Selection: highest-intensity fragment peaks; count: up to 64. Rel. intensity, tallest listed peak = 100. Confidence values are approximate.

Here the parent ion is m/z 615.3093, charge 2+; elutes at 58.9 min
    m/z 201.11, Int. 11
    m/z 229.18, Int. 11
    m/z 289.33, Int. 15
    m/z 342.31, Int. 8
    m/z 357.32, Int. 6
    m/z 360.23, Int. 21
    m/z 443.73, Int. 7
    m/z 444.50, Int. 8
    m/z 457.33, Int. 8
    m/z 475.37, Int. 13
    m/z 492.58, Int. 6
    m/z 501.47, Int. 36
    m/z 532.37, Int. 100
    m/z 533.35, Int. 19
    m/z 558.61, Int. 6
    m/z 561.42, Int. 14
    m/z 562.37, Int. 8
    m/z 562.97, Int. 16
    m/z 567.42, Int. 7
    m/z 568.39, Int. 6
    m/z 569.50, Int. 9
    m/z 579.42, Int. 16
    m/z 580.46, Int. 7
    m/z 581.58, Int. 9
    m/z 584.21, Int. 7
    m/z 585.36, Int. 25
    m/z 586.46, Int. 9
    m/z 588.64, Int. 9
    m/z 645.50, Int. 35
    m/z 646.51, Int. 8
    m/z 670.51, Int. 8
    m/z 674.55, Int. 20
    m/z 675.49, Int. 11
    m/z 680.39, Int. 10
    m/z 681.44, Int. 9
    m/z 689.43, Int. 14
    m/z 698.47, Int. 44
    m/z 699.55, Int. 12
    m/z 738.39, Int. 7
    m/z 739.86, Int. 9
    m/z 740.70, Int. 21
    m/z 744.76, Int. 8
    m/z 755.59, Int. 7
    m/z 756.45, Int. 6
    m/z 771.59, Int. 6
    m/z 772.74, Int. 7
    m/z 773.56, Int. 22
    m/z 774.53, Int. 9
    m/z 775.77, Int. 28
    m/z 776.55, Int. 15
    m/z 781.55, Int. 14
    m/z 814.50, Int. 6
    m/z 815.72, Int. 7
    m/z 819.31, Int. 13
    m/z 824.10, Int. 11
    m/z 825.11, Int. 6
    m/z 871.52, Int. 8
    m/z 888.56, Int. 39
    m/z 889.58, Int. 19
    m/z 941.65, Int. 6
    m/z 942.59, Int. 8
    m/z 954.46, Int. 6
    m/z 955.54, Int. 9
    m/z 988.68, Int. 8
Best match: DLLDQIGE[+57.0215]GGR
ID confidence: likely, 75%
Observed mass: 1228.604 Da
Explained peaks:
    m/z 201.11, Int. 11 = ?
    m/z 229.18, Int. 11 = b2+
    m/z 289.33, Int. 15 = y3+
    m/z 342.31, Int. 8 = b3+
    m/z 357.32, Int. 6 = ?
    m/z 360.23, Int. 21 = ?
    m/z 443.73, Int. 7 = ?
    m/z 444.50, Int. 8 = ?
    m/z 457.33, Int. 8 = ?
    m/z 475.37, Int. 13 = y4+
    m/z 492.58, Int. 6 = ?
    m/z 501.47, Int. 36 = y9++
    m/z 532.37, Int. 100 = y5+
    m/z 533.35, Int. 19 = y5+ iso1
    m/z 558.61, Int. 6 = ?
    m/z 561.42, Int. 14 = ?
    m/z 562.37, Int. 8 = ?
    m/z 562.97, Int. 16 = ?
    m/z 567.42, Int. 7 = b5-H2O+
    m/z 568.39, Int. 6 = ?
    m/z 569.50, Int. 9 = ?
    m/z 579.42, Int. 16 = ?
    m/z 580.46, Int. 7 = ?
    m/z 581.58, Int. 9 = ?
    m/z 584.21, Int. 7 = ?
    m/z 585.36, Int. 25 = b5+
    m/z 586.46, Int. 9 = b5+ iso1
    m/z 588.64, Int. 9 = ?
    m/z 645.50, Int. 35 = y6+
    m/z 646.51, Int. 8 = y6+ iso1
    m/z 670.51, Int. 8 = a6+
    m/z 674.55, Int. 20 = ?
    m/z 675.49, Int. 11 = ?
    m/z 680.39, Int. 10 = b6-H2O+
    m/z 681.44, Int. 9 = ?
    m/z 689.43, Int. 14 = ?
    m/z 698.47, Int. 44 = b6+
    m/z 699.55, Int. 12 = b6+ iso1
    m/z 738.39, Int. 7 = ?
    m/z 739.86, Int. 9 = ?
    m/z 740.70, Int. 21 = ?
    m/z 744.76, Int. 8 = ?
    m/z 755.59, Int. 7 = ?
    m/z 756.45, Int. 6 = ?
    m/z 771.59, Int. 6 = ?
    m/z 772.74, Int. 7 = ?
    m/z 773.56, Int. 22 = y7+
    m/z 774.53, Int. 9 = y7+ iso1
    m/z 775.77, Int. 28 = ?
    m/z 776.55, Int. 15 = ?
    m/z 781.55, Int. 14 = ?
    m/z 814.50, Int. 6 = ?
    m/z 815.72, Int. 7 = ?
    m/z 819.31, Int. 13 = ?
    m/z 824.10, Int. 11 = ?
    m/z 825.11, Int. 6 = ?
    m/z 871.52, Int. 8 = y8-NH3+
    m/z 888.56, Int. 39 = y8+
    m/z 889.58, Int. 19 = y8+ iso1
    m/z 941.65, Int. 6 = b8+
    m/z 942.59, Int. 8 = ?
    m/z 954.46, Int. 6 = ?
    m/z 955.54, Int. 9 = ?
    m/z 988.68, Int. 8 = ?

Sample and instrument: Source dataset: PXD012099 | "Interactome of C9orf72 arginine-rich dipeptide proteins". The sample comes from Drosophila melanogaster. Sample details: material: brain (adult neurons); genotype: elavGS-driven polyPR (90-100 repeats) with GSTAP tag; treatment: bait: polyPR; extract: tandem affinity purification (GSTAP). The protease used was trypsin. Fragmentation: CID; instrument: LTQ Orbitrap Velos. The fragment scans are low resolution (about ±0.5 m/z).